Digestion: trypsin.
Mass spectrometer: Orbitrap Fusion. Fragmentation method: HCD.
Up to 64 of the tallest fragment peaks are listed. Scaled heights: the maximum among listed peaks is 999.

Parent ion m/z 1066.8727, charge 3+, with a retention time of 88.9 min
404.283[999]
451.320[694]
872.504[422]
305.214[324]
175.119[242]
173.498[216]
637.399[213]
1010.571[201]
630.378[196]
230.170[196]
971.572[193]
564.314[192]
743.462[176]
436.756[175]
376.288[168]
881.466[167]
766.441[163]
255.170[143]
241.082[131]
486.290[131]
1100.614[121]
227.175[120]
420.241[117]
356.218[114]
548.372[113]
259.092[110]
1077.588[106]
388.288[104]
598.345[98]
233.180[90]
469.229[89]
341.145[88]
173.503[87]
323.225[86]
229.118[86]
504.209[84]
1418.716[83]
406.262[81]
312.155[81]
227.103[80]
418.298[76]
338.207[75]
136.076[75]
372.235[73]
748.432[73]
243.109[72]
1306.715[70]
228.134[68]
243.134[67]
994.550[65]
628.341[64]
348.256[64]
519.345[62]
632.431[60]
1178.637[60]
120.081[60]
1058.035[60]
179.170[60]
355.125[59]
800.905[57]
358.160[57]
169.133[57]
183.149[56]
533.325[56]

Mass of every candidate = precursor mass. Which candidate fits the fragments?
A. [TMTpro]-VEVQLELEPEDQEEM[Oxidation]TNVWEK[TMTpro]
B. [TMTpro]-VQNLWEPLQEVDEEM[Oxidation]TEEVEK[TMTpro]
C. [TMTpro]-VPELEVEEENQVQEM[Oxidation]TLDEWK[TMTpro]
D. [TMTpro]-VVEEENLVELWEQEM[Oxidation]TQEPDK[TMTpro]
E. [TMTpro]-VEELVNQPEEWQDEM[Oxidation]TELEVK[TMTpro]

Best fit: C
How many b and y ions does each candidate match? 4 for A, 2 for B, 11 for C, 2 for D and 3 for E.

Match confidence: high
Explained peaks: internal-PE = 227.103; internal-QV = 228.134; internal-EV = 229.118; internal-EE-H2O = 241.082; internal-NQ = 243.109; internal-EL = 243.134; internal-EE = 259.092; intact tag = 305.214; internal-EVE = 358.160; a(1) = 376.288; b(1) = 404.283; y(1) = 451.320; internal-PELE = 469.229; internal-VQEM[Oxidation] = 504.209; b(3) = 630.378; y(2) = 637.399; b(4) = 743.462; y(3)-H2O = 748.432; y(3) = 766.441; b(5) = 872.504; y(4) = 881.466; b(6) = 971.572; y(5) = 994.550; y(6)-H2O = 1077.588; b(7) = 1100.614; y(7)-CH4SO = 1178.637